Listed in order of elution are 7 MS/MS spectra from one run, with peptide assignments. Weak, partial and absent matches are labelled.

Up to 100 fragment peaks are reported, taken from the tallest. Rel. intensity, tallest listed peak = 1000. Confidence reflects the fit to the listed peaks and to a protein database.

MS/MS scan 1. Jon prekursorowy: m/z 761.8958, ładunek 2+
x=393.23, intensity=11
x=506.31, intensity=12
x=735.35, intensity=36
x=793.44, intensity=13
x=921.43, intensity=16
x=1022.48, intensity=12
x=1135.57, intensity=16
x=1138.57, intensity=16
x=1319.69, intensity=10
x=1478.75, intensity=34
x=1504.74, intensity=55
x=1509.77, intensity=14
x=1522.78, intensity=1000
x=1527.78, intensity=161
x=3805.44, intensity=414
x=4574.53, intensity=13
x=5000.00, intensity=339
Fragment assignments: y9 (1138.57); y8-NH3 (1022.48); precursor (1522.78)
Putative peptide: RLDVGWTTYQQR, probability 60%
Precursor neutral mass: 1521.777 Da

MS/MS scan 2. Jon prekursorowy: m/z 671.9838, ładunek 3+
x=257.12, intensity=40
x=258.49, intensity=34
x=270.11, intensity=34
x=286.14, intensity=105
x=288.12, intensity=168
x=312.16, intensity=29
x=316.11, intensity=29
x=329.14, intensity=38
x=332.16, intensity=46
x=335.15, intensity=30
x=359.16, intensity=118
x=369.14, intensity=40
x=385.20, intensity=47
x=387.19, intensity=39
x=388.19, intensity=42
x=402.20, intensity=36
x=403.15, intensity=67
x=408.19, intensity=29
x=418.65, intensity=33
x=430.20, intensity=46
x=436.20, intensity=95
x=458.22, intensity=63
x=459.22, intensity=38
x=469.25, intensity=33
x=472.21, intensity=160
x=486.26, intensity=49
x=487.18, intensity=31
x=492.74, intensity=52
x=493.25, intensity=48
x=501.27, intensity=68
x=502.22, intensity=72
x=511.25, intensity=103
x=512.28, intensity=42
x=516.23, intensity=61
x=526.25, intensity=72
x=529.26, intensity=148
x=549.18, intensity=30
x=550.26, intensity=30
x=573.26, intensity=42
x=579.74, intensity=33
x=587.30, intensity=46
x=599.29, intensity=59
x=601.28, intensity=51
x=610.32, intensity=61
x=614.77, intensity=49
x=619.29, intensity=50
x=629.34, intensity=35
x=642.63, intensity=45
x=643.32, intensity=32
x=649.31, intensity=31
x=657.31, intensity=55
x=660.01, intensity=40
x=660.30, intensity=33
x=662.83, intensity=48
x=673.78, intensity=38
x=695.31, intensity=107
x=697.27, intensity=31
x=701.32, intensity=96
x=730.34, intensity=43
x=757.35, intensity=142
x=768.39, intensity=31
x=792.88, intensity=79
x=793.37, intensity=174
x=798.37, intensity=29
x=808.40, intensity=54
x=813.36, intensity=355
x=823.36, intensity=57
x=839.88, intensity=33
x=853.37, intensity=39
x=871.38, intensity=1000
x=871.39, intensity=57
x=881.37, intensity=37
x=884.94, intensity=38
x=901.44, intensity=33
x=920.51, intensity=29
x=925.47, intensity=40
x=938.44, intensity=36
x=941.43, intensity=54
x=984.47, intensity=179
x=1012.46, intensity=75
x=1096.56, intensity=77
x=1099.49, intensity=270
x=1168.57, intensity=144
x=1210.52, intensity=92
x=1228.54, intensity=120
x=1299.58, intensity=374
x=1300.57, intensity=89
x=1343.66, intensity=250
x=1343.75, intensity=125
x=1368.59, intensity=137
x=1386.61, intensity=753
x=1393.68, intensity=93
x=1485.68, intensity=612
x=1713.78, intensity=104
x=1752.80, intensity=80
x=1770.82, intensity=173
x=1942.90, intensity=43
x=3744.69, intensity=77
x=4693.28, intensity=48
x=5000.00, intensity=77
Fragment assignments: y2 +C[Carbamidomethyl]R (335.15); y3 +H (472.21); y6 +GDL (757.35); y8 +GG (871.38); y8++ (436.20); y9 +L (984.47); y9++ (492.74); y10 +D (1099.49); y10++ (550.26); y11 +E (1228.54); y11++ (614.77); y12 +A (1299.58); y13 +S (1386.61); y14 +V (1485.68); y15++ +V (792.88); y16 +E (1713.78); y17 +G (1770.82); y19 +AT (1942.90); b5 (430.20); b6 +V (529.26); y8-H2O (853.37); y11-H2O (1210.52); y13-H2O (1368.59); y17-H2O (1752.80); b6-H2O (511.25); b7-H2O (610.32); b9-H2O (768.39); b11-H2O (1012.46); a5 (402.20); a6 (501.27); int TGE-H2O (270.11); int TGE (288.12); int AED (316.11); int SAED (403.15)
Putative peptide: AATGEVVSAEDLGGGDLHC[Carbamidomethyl]R, probability 99%
Mods: carbamidomethylation on C19
Share of listed intensity explained: 57%
Precursor neutral mass: 2012.930 Da
Order not fixed by the main ion series: A2-T3, G15-L17, C19-R20

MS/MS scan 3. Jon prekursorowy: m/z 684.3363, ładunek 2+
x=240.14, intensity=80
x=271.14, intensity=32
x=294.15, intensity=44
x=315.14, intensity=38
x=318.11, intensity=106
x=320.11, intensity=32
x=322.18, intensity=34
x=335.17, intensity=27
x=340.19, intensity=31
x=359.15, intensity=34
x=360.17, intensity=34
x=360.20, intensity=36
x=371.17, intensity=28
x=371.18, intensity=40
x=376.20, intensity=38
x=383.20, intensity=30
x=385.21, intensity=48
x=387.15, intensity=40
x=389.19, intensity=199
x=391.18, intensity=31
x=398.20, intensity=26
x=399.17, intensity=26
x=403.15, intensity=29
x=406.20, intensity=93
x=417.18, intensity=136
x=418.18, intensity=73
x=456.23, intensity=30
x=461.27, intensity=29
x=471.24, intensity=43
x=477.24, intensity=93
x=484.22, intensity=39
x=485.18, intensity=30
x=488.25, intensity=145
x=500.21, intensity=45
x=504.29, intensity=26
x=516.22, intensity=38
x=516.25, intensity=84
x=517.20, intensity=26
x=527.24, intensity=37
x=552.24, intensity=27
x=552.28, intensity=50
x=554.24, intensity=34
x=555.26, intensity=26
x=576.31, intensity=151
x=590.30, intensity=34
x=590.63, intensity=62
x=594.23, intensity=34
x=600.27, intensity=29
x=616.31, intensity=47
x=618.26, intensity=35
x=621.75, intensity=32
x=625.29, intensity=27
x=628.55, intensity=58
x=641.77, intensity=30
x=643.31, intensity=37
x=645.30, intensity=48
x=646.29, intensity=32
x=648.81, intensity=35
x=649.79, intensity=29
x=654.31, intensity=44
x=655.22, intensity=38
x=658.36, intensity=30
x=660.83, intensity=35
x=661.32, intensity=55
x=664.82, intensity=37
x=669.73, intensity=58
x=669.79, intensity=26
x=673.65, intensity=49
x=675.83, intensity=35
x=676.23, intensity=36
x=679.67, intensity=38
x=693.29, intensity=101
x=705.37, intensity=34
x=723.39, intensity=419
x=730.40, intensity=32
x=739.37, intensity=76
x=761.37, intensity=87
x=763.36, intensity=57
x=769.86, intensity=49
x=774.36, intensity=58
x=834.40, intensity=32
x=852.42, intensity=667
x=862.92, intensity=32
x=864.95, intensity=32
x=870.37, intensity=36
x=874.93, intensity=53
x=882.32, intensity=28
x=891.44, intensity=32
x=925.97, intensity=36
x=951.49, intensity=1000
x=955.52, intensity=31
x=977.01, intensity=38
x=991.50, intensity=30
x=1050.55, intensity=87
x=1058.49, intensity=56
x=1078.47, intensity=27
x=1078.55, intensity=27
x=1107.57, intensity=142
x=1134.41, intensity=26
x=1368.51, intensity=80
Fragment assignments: y4 (406.20); y5 +A (477.24); y6 +V (576.31); y7 +F (723.39); y8 +E (852.42); y9 +V (951.49); y10 +V (1050.55); y11 +G (1107.57); b3 +MEG (318.11); b4 +V (417.18); b5 +V (516.25); b6 +E (645.30); b8 +FV (891.44); y7-H2O (705.37); y8-H2O (834.40); b4-H2O (399.17); b7-H2O (774.36); a4 (389.19); a5 (488.25); precursor-NH3++ (675.83)
Putative peptide: MEGVVEFVASGSR, probability 99%
Mods: none
Share of listed intensity explained: 53%
Precursor neutral mass: 1366.658 Da
Order not fixed by the main ion series: M1-E2, S10-R13

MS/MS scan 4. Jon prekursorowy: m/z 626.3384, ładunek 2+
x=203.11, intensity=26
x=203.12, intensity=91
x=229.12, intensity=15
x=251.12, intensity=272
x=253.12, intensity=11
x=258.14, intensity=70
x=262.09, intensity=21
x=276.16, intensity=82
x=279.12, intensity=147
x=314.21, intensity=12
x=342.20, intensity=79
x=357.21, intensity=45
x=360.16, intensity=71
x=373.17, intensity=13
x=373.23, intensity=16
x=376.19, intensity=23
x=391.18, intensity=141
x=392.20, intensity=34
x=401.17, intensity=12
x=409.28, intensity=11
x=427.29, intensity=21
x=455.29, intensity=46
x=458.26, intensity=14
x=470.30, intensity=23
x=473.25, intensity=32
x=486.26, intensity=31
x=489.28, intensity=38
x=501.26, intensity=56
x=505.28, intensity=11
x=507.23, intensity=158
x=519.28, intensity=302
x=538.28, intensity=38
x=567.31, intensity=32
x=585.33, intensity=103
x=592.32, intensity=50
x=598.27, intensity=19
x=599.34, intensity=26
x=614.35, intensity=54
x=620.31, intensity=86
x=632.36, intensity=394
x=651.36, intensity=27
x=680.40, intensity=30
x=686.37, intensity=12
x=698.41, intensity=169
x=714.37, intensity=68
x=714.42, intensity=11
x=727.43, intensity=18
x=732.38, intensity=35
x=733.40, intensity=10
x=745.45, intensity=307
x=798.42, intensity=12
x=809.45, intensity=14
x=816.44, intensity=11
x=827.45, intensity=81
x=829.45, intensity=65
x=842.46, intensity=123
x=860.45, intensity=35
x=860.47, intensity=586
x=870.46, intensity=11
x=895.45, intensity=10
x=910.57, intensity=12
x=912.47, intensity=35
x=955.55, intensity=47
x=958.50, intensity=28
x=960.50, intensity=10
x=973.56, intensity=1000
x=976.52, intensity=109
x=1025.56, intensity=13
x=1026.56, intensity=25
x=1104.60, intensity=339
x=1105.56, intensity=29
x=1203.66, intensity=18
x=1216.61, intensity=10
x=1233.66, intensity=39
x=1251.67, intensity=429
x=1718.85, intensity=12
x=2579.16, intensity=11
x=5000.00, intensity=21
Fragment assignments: y2 +EK (276.16); y3 +D (391.18); y4 +K (519.28); y5 +L (632.36); y6 +I (745.45); y6++ (373.23); y7 +D (860.47); y8 +L (973.56); y9 +M (1104.60); b2 +FM (279.12); b3 +L (392.20); b4 +D (507.23); b5 +I (620.31); b6 +L (733.40); b8 +KD (976.52); b9 +E (1105.56); y2-H2O (258.14); y3-H2O (373.17); y4-H2O (501.26); y5-H2O (614.35); y6-H2O (727.43); y7-H2O (842.46); y8-H2O (955.55); b8-H2O (958.50); a2 (251.12); a5 (592.32); precursor (1251.67); int LD (229.12); int LDI (342.20); int LKD (357.21); int MLD (360.16); int LDIL (455.29); int DILK (470.30); int MLDI (473.25); int LKDE (486.26)
Putative peptide: FMLDILKDEK, probability 99%
Mods: none
Share of listed intensity explained: 80%
Precursor neutral mass: 1250.662 Da
Order not fixed by the main ion series: none

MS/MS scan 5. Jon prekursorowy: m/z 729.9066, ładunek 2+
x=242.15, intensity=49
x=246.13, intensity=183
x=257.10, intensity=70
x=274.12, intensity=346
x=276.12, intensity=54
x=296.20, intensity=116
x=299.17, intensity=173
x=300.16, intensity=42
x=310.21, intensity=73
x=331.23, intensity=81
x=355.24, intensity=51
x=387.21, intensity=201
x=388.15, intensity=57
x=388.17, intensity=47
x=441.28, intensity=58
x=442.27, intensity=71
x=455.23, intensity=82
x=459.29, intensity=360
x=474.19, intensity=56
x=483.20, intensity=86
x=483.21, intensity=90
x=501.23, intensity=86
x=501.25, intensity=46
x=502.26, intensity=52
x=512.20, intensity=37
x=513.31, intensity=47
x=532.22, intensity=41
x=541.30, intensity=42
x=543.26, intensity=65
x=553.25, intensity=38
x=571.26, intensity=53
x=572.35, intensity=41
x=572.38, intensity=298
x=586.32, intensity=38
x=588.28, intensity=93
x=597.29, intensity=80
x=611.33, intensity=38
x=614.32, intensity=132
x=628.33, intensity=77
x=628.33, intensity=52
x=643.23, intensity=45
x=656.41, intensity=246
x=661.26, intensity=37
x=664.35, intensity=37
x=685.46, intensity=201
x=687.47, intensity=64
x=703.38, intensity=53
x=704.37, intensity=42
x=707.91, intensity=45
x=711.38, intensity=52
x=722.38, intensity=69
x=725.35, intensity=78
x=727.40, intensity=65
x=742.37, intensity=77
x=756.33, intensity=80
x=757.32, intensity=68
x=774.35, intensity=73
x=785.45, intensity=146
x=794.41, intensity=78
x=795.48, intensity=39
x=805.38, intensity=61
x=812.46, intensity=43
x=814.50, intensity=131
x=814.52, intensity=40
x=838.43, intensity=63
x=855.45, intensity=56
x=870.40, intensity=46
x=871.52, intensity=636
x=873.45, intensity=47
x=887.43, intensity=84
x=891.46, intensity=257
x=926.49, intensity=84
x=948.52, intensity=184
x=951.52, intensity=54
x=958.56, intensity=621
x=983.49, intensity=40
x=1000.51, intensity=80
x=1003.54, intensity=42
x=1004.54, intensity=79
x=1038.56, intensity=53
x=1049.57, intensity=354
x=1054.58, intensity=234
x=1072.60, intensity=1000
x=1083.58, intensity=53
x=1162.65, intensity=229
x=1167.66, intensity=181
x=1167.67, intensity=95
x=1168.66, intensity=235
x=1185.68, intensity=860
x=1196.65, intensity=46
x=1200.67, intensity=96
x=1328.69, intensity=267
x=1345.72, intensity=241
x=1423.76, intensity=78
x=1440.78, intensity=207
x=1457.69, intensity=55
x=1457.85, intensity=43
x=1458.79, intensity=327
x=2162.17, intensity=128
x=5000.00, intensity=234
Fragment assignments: y3 +LAK (331.23); y4 +Q (459.29); y5 +I (572.38); y6 +I (685.46); y7 +E (814.50); y8 +G (871.52); y9 +S (958.56); y10 +N (1072.60); y11 +L (1185.68); y12 +C[Carbamidomethyl] (1345.72); b2 +LC[Carbamidomethyl] (274.12); b3 +L (387.21); b4 +N (501.25); b5 +S (588.28); b7 +GE (774.35); b8 +I (887.43); b9 +I (1000.51); y4-H2O (441.28); y4-NH3 (442.27); y10-H2O (1054.58); y11-H2O (1167.67); y11-NH3 (1168.66); y12-NH3 (1328.69); y12-H2O++ (664.35); b5-NH3 (571.26); b7-H2O (756.33); b7-NH3 (757.32); b8-NH3 (870.40); b9-NH3 (983.49); a2 (246.13); precursor (1458.79); int GEI (300.16); int IIQ (355.24); int NSGE (388.15); int C[Carbamidomethyl]LN (388.17)
Putative peptide: LC[Carbamidomethyl]LNSGEIIQLAK, probability 99%
Mods: carbamidomethylation on C2
Share of listed intensity explained: 57%
Precursor neutral mass: 1457.799 Da
Order not fixed by the main ion series: L11-K13

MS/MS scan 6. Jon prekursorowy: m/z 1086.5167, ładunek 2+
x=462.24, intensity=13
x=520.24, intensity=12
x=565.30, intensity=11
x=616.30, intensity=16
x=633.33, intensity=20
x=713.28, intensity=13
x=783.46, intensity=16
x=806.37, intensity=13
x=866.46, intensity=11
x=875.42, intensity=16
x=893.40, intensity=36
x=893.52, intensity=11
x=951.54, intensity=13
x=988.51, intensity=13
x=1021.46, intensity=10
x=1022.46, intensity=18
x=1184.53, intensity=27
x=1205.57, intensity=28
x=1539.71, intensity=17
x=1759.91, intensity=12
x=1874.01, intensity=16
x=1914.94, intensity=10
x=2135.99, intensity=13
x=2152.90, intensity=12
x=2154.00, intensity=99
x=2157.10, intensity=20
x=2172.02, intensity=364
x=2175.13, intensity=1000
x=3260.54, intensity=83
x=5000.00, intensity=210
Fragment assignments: y3 +WEK (462.24); y6 +TNE (806.37); y7 +S (893.40); y8 +Q (1021.46); y9 +Y (1184.53); y12 +NQL (1539.71); b4 (520.24); b5 +L (633.33); b7 +NQ (875.42); b8 +L (988.51); b5-NH3 (616.30); precursor (2172.02)
Putative peptide: QYDLLNQLYQSTNEWEK, probability 90%
Mods: none
Share of listed intensity explained: 26%
Precursor neutral mass: 2171.019 Da
Order not fixed by the main ion series: Q1-L4, N6-Q7, T12-E14, W15-K17

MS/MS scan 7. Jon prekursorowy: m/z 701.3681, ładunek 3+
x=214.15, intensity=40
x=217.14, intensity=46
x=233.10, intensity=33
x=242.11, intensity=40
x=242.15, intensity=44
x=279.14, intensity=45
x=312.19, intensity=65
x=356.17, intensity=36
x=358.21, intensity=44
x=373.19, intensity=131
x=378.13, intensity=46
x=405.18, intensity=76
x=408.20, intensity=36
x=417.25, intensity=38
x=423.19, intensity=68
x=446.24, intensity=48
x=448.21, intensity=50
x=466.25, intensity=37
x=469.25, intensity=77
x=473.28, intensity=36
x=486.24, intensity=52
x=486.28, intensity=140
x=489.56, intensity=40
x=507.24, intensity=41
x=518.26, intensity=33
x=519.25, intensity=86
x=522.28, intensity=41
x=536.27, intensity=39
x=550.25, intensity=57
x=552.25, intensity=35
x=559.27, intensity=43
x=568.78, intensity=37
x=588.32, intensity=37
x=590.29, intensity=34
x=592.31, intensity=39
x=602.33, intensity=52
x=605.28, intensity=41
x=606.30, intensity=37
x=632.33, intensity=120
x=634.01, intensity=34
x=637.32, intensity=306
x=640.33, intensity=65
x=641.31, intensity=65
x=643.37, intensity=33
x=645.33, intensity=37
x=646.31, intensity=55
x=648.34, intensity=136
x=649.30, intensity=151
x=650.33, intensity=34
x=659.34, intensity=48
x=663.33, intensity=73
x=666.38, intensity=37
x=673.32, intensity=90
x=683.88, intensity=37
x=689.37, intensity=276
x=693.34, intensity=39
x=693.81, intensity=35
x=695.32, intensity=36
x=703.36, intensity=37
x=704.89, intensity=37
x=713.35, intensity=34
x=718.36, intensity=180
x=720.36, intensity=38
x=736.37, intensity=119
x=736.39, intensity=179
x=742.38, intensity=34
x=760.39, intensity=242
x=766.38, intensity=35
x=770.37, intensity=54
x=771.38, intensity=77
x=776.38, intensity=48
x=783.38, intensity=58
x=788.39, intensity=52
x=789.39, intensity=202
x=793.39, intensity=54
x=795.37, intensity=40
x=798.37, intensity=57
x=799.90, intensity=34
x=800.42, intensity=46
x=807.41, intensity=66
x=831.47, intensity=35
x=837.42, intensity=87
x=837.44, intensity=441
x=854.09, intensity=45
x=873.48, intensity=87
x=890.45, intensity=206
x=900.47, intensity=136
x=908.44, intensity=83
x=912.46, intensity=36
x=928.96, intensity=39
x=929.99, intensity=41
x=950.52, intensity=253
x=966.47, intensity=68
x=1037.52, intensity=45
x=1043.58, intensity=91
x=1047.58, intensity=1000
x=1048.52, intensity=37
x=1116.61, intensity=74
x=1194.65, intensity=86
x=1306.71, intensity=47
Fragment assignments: y5 (637.32); y6 +V (736.39); y7 +T (837.44); y8 +L (950.52); y9 +P (1047.58); y10 +F (1194.65); y11++ +T (648.34); y12++ +A (683.88); b2 +QI (242.15); b3 +M (373.19); b4 +L (486.28); b6 +YS (736.37); b7 +A (807.41); b8 +T (908.44); y14-H2O++ (799.90); b3-NH3 (356.17); b4-NH3 (469.25); b6-H2O (718.36); b7-H2O (789.39); b8-H2O (890.45); b9-H2O (1037.52); a2 (214.15); int PLT (312.19); int IML (358.21); int DDF (378.13); int MLY (408.20)
Putative peptide: QIMLYSATFPLTVDDFIK, probability 99%
Mods: none
Share of listed intensity explained: 49%
Precursor neutral mass: 2101.082 Da
Order not fixed by the main ion series: Q1-I2, Y5-S6, D14-K18

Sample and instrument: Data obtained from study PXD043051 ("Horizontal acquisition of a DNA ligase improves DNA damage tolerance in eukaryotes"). Sample source (organism): Adineta vaga. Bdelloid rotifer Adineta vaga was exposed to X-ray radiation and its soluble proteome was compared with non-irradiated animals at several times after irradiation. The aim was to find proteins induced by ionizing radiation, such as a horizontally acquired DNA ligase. Sample conditions: material: whole animal soluble protein extract. Digested with trypsin. Measured on timsTOF Pro.